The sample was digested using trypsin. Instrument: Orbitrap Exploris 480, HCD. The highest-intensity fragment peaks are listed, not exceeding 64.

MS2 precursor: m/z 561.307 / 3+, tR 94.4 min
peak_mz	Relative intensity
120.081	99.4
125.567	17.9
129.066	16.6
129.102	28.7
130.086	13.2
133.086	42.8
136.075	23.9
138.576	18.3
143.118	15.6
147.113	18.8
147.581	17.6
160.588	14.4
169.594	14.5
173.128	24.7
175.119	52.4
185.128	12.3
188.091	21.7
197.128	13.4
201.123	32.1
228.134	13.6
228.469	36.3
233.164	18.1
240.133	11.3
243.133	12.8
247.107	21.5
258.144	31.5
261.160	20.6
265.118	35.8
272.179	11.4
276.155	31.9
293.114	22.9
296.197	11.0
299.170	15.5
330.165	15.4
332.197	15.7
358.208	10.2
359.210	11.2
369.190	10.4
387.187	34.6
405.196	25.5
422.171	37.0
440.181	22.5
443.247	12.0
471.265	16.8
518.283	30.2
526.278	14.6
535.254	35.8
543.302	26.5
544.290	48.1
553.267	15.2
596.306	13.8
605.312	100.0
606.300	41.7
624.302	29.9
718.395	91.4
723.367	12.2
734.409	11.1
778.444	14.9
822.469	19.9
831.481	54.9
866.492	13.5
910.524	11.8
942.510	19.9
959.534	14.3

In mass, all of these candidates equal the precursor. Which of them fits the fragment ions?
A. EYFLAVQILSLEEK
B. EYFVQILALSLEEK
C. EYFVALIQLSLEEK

Option A: EYFLAVQILSLEEK. Matched ions (b and y): 13 for A, 8 for B and 10 for C.

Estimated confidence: 99%
Matched peaks: 147.113 is y1, 276.155 is y2, 405.196 is y3, 518.283 is y4, 605.312 is y5, 718.395 is y6, 831.481 is y7, 959.534 is y8, 293.114 is b2, 440.181 is b3, 553.267 is b4, 624.302 is b5, 723.367 is b6, 129.102 is y1-18, 130.086 is y1-17, 258.144 is y2-18, 387.187 is y3-18, 942.510 is y8-17, 471.265 is y8-18^2+, 422.171 is b3-18, 535.254 is b4-18, 265.118 is a2, 596.306 is a5, 173.128 is internal-LS-28, 185.128 is internal-LA, 201.123 is internal-LS, 228.134 is internal-VQ, 233.164 is internal-FL-28, 243.133 is internal-LE, 261.160 is internal-FL, 299.170 is internal-AVQ, 330.165 is internal-SLE, 332.197 is internal-FLA, 443.247 is internal-LSLE, 120.081 is imm(F), 136.075 is imm(Y)